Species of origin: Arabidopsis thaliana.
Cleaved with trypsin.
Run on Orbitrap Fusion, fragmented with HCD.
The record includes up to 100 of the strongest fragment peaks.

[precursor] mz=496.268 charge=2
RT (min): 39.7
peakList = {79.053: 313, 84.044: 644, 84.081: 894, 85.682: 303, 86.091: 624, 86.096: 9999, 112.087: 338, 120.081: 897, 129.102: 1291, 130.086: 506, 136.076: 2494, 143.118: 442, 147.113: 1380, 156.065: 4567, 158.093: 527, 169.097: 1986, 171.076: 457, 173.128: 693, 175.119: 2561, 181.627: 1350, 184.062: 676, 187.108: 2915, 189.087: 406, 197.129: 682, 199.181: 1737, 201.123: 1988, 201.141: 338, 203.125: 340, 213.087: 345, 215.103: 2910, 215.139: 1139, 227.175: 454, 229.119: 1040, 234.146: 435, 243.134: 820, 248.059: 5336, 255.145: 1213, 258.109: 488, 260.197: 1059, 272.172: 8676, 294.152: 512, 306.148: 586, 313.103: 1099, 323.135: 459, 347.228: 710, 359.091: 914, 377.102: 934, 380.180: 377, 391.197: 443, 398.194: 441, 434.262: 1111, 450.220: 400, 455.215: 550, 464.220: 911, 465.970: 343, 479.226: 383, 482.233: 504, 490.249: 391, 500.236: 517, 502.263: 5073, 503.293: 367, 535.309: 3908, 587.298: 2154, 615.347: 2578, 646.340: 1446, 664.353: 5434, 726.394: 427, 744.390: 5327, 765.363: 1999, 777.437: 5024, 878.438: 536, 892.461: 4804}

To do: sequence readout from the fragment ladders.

The 2+ precursor at m/z 496.268 corresponds to a neutral mass of 990.521 Da.

Starting from water plus a proton (19.018), the y series reads from the C-terminus:
y1 147.113: +128.095 = K
y2 260.197: +113.084 = L/I
y3 347.228: +87.031 = S
y4 434.262: +87.034 = S
y5 535.309: +101.047 = T
y6 664.353: +129.044 = E
y7 777.437: +113.084 = L/I
y8 892.461: +115.024 = D
MH+ minus the last y ion: 99.07 = V

For the matched peptide, VDIETSSLK, the calculated mass is 990.523 Da. These steps cannot tell L from I.

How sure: high
Assigned peaks:
147.113: y1
260.197: y2
347.228: y3
434.262: y4
535.309: y5
664.353: y6
777.437: y7
892.461: y8
215.103: b2
129.102: y1-H2O
130.086: y1-NH3
646.340: y6-H2O
187.108: a2
84.044: imm(E-H2O)
84.081: imm(K-NH3)
86.096: imm(L/I)